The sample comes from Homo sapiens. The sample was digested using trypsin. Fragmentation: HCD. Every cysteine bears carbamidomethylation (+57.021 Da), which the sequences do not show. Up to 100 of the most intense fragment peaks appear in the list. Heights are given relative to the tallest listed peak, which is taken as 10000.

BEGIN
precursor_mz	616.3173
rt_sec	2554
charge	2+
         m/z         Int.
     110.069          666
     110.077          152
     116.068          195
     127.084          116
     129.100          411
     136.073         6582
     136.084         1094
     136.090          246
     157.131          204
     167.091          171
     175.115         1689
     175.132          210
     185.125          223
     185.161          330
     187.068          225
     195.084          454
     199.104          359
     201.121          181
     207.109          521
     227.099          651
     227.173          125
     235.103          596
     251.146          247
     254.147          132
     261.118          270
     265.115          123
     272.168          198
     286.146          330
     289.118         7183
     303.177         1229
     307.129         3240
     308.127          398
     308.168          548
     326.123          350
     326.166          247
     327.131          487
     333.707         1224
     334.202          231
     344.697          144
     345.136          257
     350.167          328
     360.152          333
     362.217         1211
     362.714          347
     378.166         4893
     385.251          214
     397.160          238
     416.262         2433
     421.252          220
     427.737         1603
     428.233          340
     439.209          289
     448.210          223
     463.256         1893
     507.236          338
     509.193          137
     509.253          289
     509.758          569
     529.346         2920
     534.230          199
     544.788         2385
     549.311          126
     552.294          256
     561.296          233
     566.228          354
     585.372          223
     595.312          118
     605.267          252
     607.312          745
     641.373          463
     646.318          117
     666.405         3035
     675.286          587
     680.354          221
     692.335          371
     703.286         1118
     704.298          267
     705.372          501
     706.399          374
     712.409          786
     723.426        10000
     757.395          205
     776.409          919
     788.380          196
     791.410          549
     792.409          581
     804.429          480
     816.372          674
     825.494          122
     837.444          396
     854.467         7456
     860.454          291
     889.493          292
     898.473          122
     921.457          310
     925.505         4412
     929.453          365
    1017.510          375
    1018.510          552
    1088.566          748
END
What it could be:
* (+42.01)-TYAMGHLIQR (confidence 99%)
Formula: C54H86N16O15S
Monoisotopic mass: 1230.6179 Da
Bond coverage: 8 of 9
Precursor neutral mass: 1230.620 Da
Order taken from the database: Q9-R10
Interpreted peaks:
- 110.069: immonium H
- 116.068: a1
- 289.118: b2-H2O
- 303.177: y2
- 307.129: b2
- 333.707: y5²⁺
- 360.152: b3-H2O
- 362.217: y6²⁺
- 378.166: b3
- 416.262: y3
- 427.737: y7²⁺
- 439.209: internal MGHL
- 463.256: y8²⁺
- 529.346: y4
- 544.788: y9²⁺
- 566.228: b5
- 607.312: precursor-H2O²⁺
- 666.405: y5
- 703.286: b6
- 706.399: y6-NH3
- 723.426: y6
- 788.380: a7
- 816.372: b7
- 837.444: y7-NH3
- 854.467: y7
- 925.505: y8
- 929.453: b8
- 1088.566: y9